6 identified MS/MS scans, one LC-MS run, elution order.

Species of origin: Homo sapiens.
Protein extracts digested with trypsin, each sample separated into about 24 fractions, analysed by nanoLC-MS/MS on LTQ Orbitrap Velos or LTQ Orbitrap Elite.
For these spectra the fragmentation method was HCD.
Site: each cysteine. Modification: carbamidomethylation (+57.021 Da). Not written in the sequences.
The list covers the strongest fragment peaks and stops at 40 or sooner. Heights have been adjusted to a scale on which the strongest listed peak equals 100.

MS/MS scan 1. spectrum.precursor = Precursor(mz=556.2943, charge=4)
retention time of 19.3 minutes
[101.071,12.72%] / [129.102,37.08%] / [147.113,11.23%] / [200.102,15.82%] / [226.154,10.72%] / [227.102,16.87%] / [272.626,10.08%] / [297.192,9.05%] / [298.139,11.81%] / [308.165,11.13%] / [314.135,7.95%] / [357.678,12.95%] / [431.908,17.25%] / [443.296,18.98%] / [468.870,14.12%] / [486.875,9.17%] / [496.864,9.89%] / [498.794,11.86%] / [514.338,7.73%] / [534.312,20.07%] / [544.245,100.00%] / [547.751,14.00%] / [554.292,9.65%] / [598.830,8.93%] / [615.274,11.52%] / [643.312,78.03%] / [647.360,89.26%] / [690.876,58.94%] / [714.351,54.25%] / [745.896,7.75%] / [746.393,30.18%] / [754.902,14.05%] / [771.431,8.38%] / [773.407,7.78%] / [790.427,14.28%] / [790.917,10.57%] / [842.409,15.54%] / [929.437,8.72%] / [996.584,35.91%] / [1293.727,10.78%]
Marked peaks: y1 +K (147.113); y4 +PAK (443.296); y5 +A (514.338); y7 +QE (771.431); y9 +PK (996.584); y9 2+ (498.794); y10 2+ +A (534.312); y11 2+ +E (598.830); y12 +P (1293.727); y12 2+ (647.360); y12 3+ (431.908); y13 2+ +S (690.876); y14 2+ +Q (754.902); y15 2+ +A (790.427); b5 (544.245); b5 2+ (272.626); b6 +V (643.312); b7 +A (714.351); b7 2+ (357.678); b8 +Q (842.409); b9 +S (929.437); y1-H2O (129.102); y14-H2O 2+ (745.896); y14-NH3 2+ (746.393); internal AQ (200.102); internal PK (226.154); internal PE (227.102); internal APK (297.192); internal PEA (298.139); internal SPE (314.135); internal PKQEA (554.292); imm. Q (101.071)
Putative IDs:
- GRNTDVAQSPEAPKQEAPAKK, very high
Explained intensity: 90%
Backbone bonds with an ion: 12 of 20

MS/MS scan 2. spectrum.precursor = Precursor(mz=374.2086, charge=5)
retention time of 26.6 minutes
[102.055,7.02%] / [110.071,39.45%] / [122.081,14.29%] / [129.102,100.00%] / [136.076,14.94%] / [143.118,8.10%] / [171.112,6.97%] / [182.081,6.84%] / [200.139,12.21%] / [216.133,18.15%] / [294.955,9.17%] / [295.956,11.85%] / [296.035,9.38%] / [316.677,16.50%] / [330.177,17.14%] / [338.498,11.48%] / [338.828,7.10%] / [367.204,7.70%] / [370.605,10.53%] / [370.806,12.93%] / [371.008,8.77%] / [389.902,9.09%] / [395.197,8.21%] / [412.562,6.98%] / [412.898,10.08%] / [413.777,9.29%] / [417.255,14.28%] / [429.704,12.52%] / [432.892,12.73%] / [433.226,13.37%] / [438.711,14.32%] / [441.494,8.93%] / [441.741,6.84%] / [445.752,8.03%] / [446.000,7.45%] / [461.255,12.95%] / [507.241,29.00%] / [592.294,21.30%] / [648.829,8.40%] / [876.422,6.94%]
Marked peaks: y3 +NRK (417.255); y5 2+ +SQ (316.677); y7 +ED (876.422); y7 2+ (438.711); y8 2+ +H (507.241); y8 3+ (338.498); y10 2+ +GI (592.294); y10 3+ (395.197); y11 2+ +L (648.829); y11 3+ (432.892); b2 +SK (216.133); b3 +N (330.177); b11 3+ (412.562); y1-H2O (129.102); y7-H2O 2+ (429.704); prec-H2O 5+ (370.605); prec-NH3 5+ (370.806); internal LG-CO (143.118); internal LG (171.112); imm. E (102.055); imm. H (110.071); prec-NH3 5+ M+1 (371.008); b11 3+ M+1 (412.898); y11 3+ M+1 (433.226)
Putative IDs:
- SKNIKLGIHEDSQNRK, very high
Explained intensity: 73%
Backbone bonds with an ion: 8 of 15

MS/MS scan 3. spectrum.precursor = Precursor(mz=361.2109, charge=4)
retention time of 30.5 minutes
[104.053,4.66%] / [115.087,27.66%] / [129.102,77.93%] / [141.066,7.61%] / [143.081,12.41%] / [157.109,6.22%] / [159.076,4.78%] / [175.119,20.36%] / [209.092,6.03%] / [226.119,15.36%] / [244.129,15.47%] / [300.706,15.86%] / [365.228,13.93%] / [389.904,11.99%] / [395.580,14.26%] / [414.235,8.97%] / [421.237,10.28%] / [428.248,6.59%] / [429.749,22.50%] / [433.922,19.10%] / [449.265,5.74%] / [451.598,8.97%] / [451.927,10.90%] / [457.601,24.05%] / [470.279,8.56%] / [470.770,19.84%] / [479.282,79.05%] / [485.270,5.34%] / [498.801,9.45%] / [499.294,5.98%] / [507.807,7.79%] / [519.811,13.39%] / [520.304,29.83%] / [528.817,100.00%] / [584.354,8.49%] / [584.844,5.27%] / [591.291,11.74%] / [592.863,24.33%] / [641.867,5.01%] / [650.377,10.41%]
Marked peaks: y1 +R (175.119); y4 2+ +IRR (300.706); y5 2+ +E (365.228); y6 2+ +E (429.749); y7 2+ +V (479.282); y8 2+ +V (528.817); y9 2+ +K (592.863); y9 3+ (395.580); y10 2+ +D (650.377); y10 3+ (433.922); y11 3+ +A (457.601); b2 +AA (143.081); b5 +DKV (485.270); y1-H2O (157.109); y6-NH3 2+ (421.237); y7-H2O 2+ (470.279); y7-NH3 2+ (470.770); y8-H2O 2+ (519.811); y8-NH3 2+ (520.304); y9-NH3 2+ (584.354); y10-NH3 2+ (641.867); a2 (115.087); internal DK (244.129); internal ADKV (414.235)
Putative IDs:
- AADKVVEEIRRR, very high
Explained intensity: 72%
Backbone bonds with an ion: 9 of 11

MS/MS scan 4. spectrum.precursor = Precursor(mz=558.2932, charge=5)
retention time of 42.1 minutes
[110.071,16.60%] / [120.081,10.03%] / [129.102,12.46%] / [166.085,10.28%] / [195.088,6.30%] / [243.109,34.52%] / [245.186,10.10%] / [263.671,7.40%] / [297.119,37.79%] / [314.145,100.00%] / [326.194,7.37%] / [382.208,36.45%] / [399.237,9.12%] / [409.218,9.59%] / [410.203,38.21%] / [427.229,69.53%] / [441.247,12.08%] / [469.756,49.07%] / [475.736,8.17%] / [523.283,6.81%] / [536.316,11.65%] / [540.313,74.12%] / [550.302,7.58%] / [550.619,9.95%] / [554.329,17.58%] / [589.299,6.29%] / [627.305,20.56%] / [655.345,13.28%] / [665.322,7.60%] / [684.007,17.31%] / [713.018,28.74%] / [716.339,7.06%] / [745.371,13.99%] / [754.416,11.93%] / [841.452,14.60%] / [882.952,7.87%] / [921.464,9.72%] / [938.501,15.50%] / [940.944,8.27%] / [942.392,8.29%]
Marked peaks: y5 (655.345); y6 +V (754.416); y7 +S (841.452); y8 +P (938.501); y8 2+ (469.756); y14 3+ (550.619); y15 2+ +D (882.952); y16 3+ +D (627.305); y18 3+ +GL (684.007); y19 3+ +S (713.018); b4 (441.247); b5 +L (554.329); b6 2+ +P (326.194); b21 3+ (745.371); y8-NH3 (921.464); b5-H2O (536.316); imm. H (110.071)
Putative IDs:
- NPKTLPSGLDDYPRASHPSVTERHL, high
Explained intensity: 35%
Backbone bonds with an ion: 12 of 24

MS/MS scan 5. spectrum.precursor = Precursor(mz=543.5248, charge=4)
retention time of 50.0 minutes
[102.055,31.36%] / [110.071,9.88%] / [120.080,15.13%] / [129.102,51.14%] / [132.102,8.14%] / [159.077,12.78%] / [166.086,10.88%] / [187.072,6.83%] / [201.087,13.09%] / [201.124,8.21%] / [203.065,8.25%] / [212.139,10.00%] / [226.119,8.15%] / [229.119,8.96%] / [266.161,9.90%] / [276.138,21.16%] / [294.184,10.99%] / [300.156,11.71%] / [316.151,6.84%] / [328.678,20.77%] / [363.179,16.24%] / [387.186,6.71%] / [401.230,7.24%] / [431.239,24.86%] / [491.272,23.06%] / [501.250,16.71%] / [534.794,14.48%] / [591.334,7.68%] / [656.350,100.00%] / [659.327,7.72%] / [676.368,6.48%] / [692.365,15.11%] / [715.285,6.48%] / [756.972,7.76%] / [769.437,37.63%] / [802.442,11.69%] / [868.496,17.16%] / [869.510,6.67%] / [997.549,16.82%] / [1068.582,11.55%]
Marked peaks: y1 +F (166.086); y2 +K (294.184); y3 +H (431.239); y5 +PQ (656.350); y5 2+ (328.678); y6 +L (769.437); y7 +V (868.496); y8 +E (997.549); y9 +A (1068.582); y9 2+ (534.794); y10 2+ +L (591.334); y12 2+ +SD (692.365); b2 +M[+15.9949]K (276.138); b5 +PGA (501.250); b7 +TG (659.327); b2-CH4SO (212.139); internal TG (159.077); internal GE (187.072); internal AE (201.087); internal DL-CO (201.124); internal SD (203.065); internal PQ (226.119); internal DL (229.119); internal HK (266.161); internal DLA (300.156); internal SDL (316.151); internal PQH (363.179); internal SDLA (387.186); internal PQHK (491.272); imm. E (102.055); imm. H (110.071); imm. F (120.080)
Putative IDs:
- M[+15.9949]KPGATGESDLAEVLPQHKF, very high
Explained intensity: 84%
Backbone bonds with an ion: 13 of 19

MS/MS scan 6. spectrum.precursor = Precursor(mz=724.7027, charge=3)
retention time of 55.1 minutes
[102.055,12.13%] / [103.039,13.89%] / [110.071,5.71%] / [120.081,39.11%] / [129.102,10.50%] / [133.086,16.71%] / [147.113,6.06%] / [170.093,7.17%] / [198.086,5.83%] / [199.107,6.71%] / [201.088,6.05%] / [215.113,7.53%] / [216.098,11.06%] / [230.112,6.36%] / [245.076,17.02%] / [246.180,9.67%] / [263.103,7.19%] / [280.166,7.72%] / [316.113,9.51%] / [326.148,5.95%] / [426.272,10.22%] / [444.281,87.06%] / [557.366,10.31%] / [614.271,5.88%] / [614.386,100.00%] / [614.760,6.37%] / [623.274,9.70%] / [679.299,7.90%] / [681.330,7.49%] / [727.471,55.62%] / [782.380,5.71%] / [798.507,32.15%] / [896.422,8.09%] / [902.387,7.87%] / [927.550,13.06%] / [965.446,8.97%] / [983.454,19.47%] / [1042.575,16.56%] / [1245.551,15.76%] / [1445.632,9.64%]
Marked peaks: y1 +K (147.113); y2 +V (246.180); y4 +PT (444.281); y5 +L (557.366); y6 +G (614.386); y7 +L (727.471); y8 +A (798.507); y9 +E (927.550); y10 +D (1042.575); b3 +GGT (216.098); b7 (681.330); b8 +T (782.380); b9 +N (896.422); b10 +S (983.454); b12 +FD (1245.551); b12 2+ (623.274); b14 +EA (1445.632); y1-H2O (129.102); y4-H2O (426.272); b3-H2O (198.086); b4-H2O (326.148); b10-H2O (965.446); b12-H2O 2+ (614.271); b12-NH3 2+ (614.760); internal PT (199.107); internal EA (201.088); internal TQ (230.112); internal DE (245.076); internal FD (263.103); internal DEA (316.113); imm. E (102.055); imm. H (110.071); imm. F (120.081)
Putative IDs:
- GGTQSLHTNSFDEALGLPTVK, very high
Explained intensity: 89%
Backbone bonds with an ion: 14 of 20